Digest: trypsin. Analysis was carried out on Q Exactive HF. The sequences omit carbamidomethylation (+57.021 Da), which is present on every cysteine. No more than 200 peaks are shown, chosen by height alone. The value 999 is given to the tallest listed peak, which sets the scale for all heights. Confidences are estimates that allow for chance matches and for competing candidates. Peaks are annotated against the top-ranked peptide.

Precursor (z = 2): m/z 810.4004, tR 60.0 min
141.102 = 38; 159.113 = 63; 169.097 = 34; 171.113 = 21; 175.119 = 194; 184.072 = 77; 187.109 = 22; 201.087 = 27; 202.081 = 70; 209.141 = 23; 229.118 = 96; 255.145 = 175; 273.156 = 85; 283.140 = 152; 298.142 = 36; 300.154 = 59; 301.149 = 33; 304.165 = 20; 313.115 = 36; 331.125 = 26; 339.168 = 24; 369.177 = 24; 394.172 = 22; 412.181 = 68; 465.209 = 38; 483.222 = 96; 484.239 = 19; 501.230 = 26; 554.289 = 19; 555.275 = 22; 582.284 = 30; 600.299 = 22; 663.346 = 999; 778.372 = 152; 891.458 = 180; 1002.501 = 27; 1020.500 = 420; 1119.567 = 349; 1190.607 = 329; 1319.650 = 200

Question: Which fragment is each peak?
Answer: 159.113 [int. SV-28], 169.097 [int. SV-18], 171.113 [int. AV], 175.119 [y1], 184.072 [b3-18], 187.109 [int. SV], 201.087 [int. EA], 202.081 [b3], 229.118 [int. VE], 273.156 [a4], 283.140 [b4-18], 300.154 [int. VEA], 301.149 [b4], 304.165 [y2], 412.181 [b5-18], 483.222 [b6-18], 501.230 [b6], 582.284 [b7-18], 600.299 [b7], 663.346 [y5], 778.372 [y6], 891.458 [y7], 1020.500 [y8], 1119.567 [y9], 1190.607 [y10], 1319.650 [y11]

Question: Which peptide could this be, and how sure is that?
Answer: GGSVEAVELDPVYER
Posterior probability: 99%
Next best: none found